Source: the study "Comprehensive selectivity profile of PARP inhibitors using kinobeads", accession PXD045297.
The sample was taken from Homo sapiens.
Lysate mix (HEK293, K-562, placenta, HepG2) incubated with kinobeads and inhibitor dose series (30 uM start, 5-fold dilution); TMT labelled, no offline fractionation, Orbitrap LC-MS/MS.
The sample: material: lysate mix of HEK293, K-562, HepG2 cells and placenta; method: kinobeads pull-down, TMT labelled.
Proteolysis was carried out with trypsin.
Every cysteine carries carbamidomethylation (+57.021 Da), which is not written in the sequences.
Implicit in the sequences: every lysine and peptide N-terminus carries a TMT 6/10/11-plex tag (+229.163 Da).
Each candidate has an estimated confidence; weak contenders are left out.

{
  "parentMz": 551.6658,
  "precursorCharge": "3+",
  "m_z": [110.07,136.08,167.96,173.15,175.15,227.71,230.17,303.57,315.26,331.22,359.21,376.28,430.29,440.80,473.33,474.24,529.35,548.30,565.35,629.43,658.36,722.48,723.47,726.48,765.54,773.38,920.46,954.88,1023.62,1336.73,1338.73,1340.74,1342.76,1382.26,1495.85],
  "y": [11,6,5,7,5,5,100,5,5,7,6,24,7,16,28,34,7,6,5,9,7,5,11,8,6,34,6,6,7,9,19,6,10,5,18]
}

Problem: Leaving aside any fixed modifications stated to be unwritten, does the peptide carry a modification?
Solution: No reportable modification.

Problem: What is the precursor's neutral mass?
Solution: 1651.976 Da, calculated as (m/z − 1.00728) × 3.

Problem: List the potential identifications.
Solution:
1. EDALDFKK [almost certain, 98%]

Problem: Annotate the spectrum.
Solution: 230.17 whole tag, 331.22 a1+, 359.21 b1+, 376.28 y1+, 440.80 y3++, 474.24 b2+, 658.36 b4+, 773.38 b5+, 920.46 b6+

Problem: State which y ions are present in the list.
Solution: y1 and y3.

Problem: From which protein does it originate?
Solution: Cyclin-dependent kinase 13 (CDK13, Q14004), residues 775 to 782.

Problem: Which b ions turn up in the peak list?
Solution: b1, b2, b4, b5 and b6.